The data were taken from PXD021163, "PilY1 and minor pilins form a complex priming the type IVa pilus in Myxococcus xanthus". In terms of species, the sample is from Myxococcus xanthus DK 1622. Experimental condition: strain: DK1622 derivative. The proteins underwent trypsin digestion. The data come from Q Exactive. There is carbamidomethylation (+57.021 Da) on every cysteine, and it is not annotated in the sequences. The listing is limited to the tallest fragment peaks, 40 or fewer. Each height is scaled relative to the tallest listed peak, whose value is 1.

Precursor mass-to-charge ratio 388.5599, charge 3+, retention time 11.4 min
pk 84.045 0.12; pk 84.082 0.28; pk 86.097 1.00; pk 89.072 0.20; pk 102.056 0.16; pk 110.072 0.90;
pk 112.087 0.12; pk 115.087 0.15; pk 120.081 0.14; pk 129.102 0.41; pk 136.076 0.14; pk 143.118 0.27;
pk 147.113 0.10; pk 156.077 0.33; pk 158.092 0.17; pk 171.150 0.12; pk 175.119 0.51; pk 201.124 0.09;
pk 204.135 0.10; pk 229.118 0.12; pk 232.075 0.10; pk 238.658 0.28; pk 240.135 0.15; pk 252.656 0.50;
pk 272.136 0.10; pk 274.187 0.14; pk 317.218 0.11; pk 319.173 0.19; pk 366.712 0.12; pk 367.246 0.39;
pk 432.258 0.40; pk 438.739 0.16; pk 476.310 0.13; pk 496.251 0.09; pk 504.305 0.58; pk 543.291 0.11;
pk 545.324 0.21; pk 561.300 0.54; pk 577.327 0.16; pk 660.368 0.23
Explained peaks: 84.045 imm(E-H2O), 86.097 imm(L/I), 102.056 imm(E), 110.072 imm(H), 112.087 imm(R-NH3), 158.092 y1-NH3, 175.119 y1, 201.124 int. LS, 229.118 int. VE, 252.656 b4++, 319.173 y3, 366.712 b6++, 367.246 b3, 432.258 y4, 476.310 a4, 504.305 b4, 543.291 y5-H2O, 561.300 y5, 660.368 y6
Candidates:
1. RPIHVELSGR, probability 99%
Intensity explained: 63%; Bond coverage: 6 of 9; Neutral mass: 1162.658 Da